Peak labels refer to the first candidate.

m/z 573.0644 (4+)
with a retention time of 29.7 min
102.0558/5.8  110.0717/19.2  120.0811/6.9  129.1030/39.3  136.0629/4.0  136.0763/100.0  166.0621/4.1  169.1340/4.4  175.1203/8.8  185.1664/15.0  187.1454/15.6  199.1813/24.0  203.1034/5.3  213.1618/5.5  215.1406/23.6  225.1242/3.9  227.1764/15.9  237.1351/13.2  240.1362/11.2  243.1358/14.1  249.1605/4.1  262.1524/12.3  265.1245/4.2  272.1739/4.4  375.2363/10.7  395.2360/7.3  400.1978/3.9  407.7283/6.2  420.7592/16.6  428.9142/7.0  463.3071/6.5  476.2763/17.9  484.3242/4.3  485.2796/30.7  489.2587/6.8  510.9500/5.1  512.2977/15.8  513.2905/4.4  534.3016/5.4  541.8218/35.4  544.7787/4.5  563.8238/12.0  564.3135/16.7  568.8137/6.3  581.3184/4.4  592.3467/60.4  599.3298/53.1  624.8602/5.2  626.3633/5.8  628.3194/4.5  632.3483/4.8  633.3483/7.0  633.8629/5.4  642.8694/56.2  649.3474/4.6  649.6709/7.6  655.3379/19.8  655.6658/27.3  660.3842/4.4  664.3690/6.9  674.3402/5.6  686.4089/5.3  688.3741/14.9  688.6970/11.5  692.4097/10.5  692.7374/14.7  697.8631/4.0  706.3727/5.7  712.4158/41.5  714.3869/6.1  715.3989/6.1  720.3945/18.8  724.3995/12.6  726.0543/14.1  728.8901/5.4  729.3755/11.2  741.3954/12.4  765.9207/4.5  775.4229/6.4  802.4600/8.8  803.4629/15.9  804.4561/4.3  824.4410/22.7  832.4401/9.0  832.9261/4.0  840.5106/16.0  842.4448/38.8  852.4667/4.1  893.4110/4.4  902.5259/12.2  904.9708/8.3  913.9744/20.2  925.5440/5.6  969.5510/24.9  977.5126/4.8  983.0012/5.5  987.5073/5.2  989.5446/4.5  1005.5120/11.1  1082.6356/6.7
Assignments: {"175.1203": "y1 +R", "262.1524": "y2 +S", "375.2363": "y3 +L", "512.2977": "y4 +H", "599.3298": "y5 +S", "712.4158": "y6 +I", "840.5106": "y7 +K", "420.7592": "y7++", "969.5510": "y8 +E", "485.2796": "y8++", "1082.6356": "y9 +I", "541.8218": "y9++", "592.3467": "y10++ +T", "395.2360": "y10+++", "642.8694": "y11++ +T", "428.9142": "y11+++", "724.3995": "y12++ +Y", "832.4401": "y14++ +DT", "913.9744": "y15++ +Y", "655.3379": "y16+++ +H", "726.0543": "y18+++ +LV", "227.1764": "b2 +IL", "463.3071": "b4 +VH", "626.3633": "b5 +Y", "741.3954": "b6 +D", "842.4448": "b7 +T", "1005.5120": "b8 +Y", "564.3135": "b14+++", "581.3184": "y5-H2O", "476.2763": "y8-H2O++", "633.8629": "y11-H2O++", "715.3989": "y12-H2O++", "765.9207": "y13-H2O++", "904.9708": "y15-H2O++", "824.4410": "b7-H2O", "987.5073": "b8-H2O", "544.7787": "b9-H2O++", "199.1813": "a2", "977.5126": "a8", "568.8137": "precursor-NH3++++", "185.1664": "internal-LV-CO", "187.1454": "internal-TI-CO", "203.1034": "internal-TT", "213.1618": "internal-LV", "215.1406": "internal-TI", "225.1242": "internal-IE-H2O", "237.1351": "internal-VH", "243.1358": "internal-IE", "400.1978": "internal-VHY", "102.0558": "immonium E", "110.0717": "immonium H", "136.0763": "immonium Y"}
Matches:
  ILVHYDTYTTIEKISHLSR 99%
Modified residues: none
Explained intensity: 70%
Backbone bonds with an ion: 18 of 18

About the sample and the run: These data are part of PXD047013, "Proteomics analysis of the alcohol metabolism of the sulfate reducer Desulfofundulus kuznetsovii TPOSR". In terms of species, the sample is from Desulfofundulus sp. TPOSR. The sample: strain: TPOSR (DSM 110707); genome: GCF_011393055.1; material: cells; treatment: lactate (20 mM) as electron donor; time: mid-exponential phase. Proteins were cut into peptides with trypsin. Recorded with HCD fragmentation (instrument: Orbitrap Exploris 480).